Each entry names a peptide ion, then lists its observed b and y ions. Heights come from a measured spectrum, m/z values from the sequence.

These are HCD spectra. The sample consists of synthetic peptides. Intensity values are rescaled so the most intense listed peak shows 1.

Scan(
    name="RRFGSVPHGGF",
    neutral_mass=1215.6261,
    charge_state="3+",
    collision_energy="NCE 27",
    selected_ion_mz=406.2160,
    ions=[(157.108, 0.01, "b2++"), (166.086, 0.38, "y1"), (223.108, 0.13, "y2"), (230.643, 0.01, "b3++"), (280.129, 0.09, "y3"), (302.669, 0.04, "b5++"), (352.204, 0.41, "b6++"), (400.730, 1.00, "b7++"), (417.188, 0.05, "y4"), (469.259, 0.72, "b8++"), (497.770, 0.10, "b9++"), (514.241, 0.07, "y5"), (526.281, 0.12, "b10++"), (703.400, 0.05, "b6"), (800.453, 0.02, "b7"), (904.431, 0.01, "y9")]
)

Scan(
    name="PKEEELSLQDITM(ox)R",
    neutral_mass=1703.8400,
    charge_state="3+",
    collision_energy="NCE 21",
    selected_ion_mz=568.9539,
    ions=[(175.119, 0.05, "y1"), (212.105, 0.02, "y3++"), (226.155, 0.07, "b2"), (268.647, 0.04, "y4++"), (322.154, 0.06, "y2"), (326.160, 0.04, "y5++"), (363.687, 0.08, "b6++"), (390.189, 0.40, "y6++"), (407.203, 0.13, "b7++"), (423.202, 0.57, "y3"), (446.731, 0.30, "y7++"), (463.745, 0.23, "b8++"), (484.240, 0.04, "b4"), (490.247, 0.14, "y8++"), (527.774, 0.70, "b9++"), (536.286, 0.32, "y4"), (546.790, 0.08, "y9++"), (585.288, 0.70, "b10++"), (613.283, 0.07, "b5"), (641.830, 0.15, "b11++"), (651.313, 1.00, "y5"), (692.354, 0.04, "b12++"), (726.367, 0.17, "b6"), (779.372, 0.59, "y6"), (813.399, 0.35, "b7"), (892.456, 0.06, "y7"), (926.483, 0.21, "b8"), (979.488, 0.03, "y8"), (1054.542, 0.02, "b9"), (1169.568, 0.05, "b10")]
)

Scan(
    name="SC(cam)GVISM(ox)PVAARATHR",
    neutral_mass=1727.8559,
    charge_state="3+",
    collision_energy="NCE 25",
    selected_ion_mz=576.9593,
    ions=[(175.119, 0.01, "y1"), (248.070, 0.26, "b2"), (305.091, 0.13, "b3"), (404.160, 0.15, "b4"), (489.783, 0.05, "y9++"), (517.244, 0.04, "b5"), (563.301, 0.05, "y10++"), (606.817, 0.39, "y11++"), (663.359, 0.78, "y12++"), (712.893, 0.16, "y13++"), (741.404, 1.00, "y14++")]
)

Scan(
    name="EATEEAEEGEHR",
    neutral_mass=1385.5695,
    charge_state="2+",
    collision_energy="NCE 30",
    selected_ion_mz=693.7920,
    ions=[(175.119, 0.30, "y1"), (302.135, 0.36, "b3"), (312.178, 0.33, "y2"), (498.242, 0.58, "y4"), (560.220, 0.56, "b5"), (627.284, 0.63, "y5"), (629.271, 0.52, "y11++"), (756.327, 0.40, "y6"), (827.364, 1.00, "y7"), (956.407, 0.96, "y8"), (1085.449, 0.48, "y9")]
)

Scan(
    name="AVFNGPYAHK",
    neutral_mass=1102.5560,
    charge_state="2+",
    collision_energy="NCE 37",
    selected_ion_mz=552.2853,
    ions=[(147.113, 0.32, "y1"), (171.113, 0.94, "b2"), (284.172, 1.00, "y2"), (308.166, 0.05, "y5++"), (318.181, 0.08, "b3"), (336.677, 0.09, "y6++"), (355.209, 0.41, "y3"), (393.698, 0.08, "y7++"), (467.233, 0.08, "y8++"), (479.233, 0.01, "b9++"), (516.767, 0.01, "y9++"), (518.272, 0.09, "y4"), (615.325, 0.41, "y5"), (672.346, 0.90, "y6"), (749.362, 0.01, "b7"), (786.389, 0.59, "y7"), (933.458, 0.51, "y8"), (1032.526, 0.01, "y9")]
)

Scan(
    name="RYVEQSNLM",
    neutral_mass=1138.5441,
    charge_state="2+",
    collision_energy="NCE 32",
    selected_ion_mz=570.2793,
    ions=[(150.058, 0.29, "y1"), (263.142, 0.13, "y2"), (274.645, 0.02, "b4++"), (320.172, 0.04, "b2"), (338.674, 0.04, "b5++"), (382.190, 0.02, "b6++"), (419.240, 0.26, "b3"), (439.212, 0.01, "b7++"), (495.754, 0.17, "b8++"), (548.283, 0.40, "b4"), (676.341, 0.32, "b5"), (763.373, 0.17, "b6"), (877.416, 1.00, "b7"), (990.500, 0.15, "b8")]
)

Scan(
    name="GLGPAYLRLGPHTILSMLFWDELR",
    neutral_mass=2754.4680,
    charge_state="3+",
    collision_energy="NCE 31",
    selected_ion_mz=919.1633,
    ions=[(171.113, 0.27, "b2"), (175.119, 0.49, "y1"), (228.134, 0.21, "b3"), (288.203, 0.34, "y2"), (417.246, 0.39, "y3"), (616.849, 0.20, "b12++"), (667.372, 0.69, "b13++"), (718.352, 0.37, "y5"), (780.456, 0.19, "b15++"), (828.473, 0.25, "b8"), (865.420, 0.51, "y6"), (978.504, 0.44, "y7"), (998.578, 0.16, "b10"), (1109.545, 0.33, "y8"), (1196.577, 1.00, "y9"), (1309.661, 0.57, "y10"), (1422.745, 0.31, "y11"), (1523.793, 0.17, "y12")]
)

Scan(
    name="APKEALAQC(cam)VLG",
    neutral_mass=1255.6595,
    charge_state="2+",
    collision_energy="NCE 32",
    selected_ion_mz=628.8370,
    ions=[(169.097, 0.13, "b2"), (189.123, 1.00, "y2"), (288.192, 0.08, "y3"), (297.192, 0.13, "b3"), (341.200, 0.06, "b7++"), (405.229, 0.52, "b8++"), (426.235, 0.26, "b4"), (448.222, 0.11, "y4"), (485.245, 0.96, "b9++"), (497.272, 0.34, "b5"), (534.779, 0.19, "b10++"), (576.281, 0.04, "y5"), (591.321, 0.03, "b11++"), (593.318, 0.03, "y11++"), (610.356, 0.92, "b6"), (647.318, 0.01, "y6"), (681.393, 0.75, "b7"), (809.452, 0.86, "b8"), (969.482, 0.81, "b9"), (1068.551, 0.77, "b10"), (1088.577, 0.03, "y10")]
)

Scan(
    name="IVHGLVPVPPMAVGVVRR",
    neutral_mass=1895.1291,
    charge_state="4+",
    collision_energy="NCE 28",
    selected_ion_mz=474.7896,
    ions=[(175.119, 0.06, "y1"), (213.160, 0.02, "b2"), (310.200, 0.01, "b6++"), (328.864, 0.05, "y9+++"), (350.219, 0.02, "b3"), (358.726, 0.26, "b7++"), (361.215, 0.54, "y10+++"), (378.746, 0.02, "y7++"), (407.240, 0.06, "b4"), (408.261, 0.03, "b8++"), (430.288, 0.01, "y3"), (444.266, 0.03, "y8++"), (456.787, 0.01, "b9++"), (492.792, 0.47, "y9++"), (520.324, 0.10, "b5"), (541.319, 1.00, "y10++"), (586.378, 0.02, "y5"), (590.853, 0.02, "y11++"), (619.393, 0.29, "b6"), (639.379, 0.05, "y12++"), (716.445, 0.03, "b7"), (815.514, 0.09, "b8"), (984.577, 0.01, "y9")]
)

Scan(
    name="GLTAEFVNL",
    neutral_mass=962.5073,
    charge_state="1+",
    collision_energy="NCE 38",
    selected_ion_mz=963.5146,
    ions=[(171.113, 0.66, "b2"), (246.145, 0.32, "y2"), (272.160, 1.00, "b3"), (343.198, 0.33, "b4"), (472.240, 0.33, "b5")]
)

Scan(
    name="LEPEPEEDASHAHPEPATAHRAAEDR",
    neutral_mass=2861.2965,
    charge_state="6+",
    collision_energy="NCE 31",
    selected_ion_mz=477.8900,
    ions=[(175.119, 0.15, "y1"), (243.134, 0.24, "b2"), (290.146, 0.09, "y2"), (340.187, 0.05, "b3"), (398.871, 0.33, "y11+++"), (427.715, 0.08, "y7++"), (463.234, 0.06, "y8++"), (474.236, 0.18, "y13+++"), (513.757, 0.12, "y9++"), (549.276, 0.11, "y10++"), (561.263, 0.04, "y5"), (566.282, 0.09, "b5"), (589.287, 0.16, "y16+++"), (597.802, 1.00, "y11++"), (618.298, 0.09, "y17+++"), (641.977, 0.05, "y18+++"), (662.324, 0.07, "y12++"), (680.319, 0.10, "y19+++"), (710.850, 0.26, "y13++"), (723.334, 0.06, "y20+++"), (766.348, 0.11, "y21+++"), (779.379, 0.06, "y14++"), (815.379, 0.05, "b23+++")]
)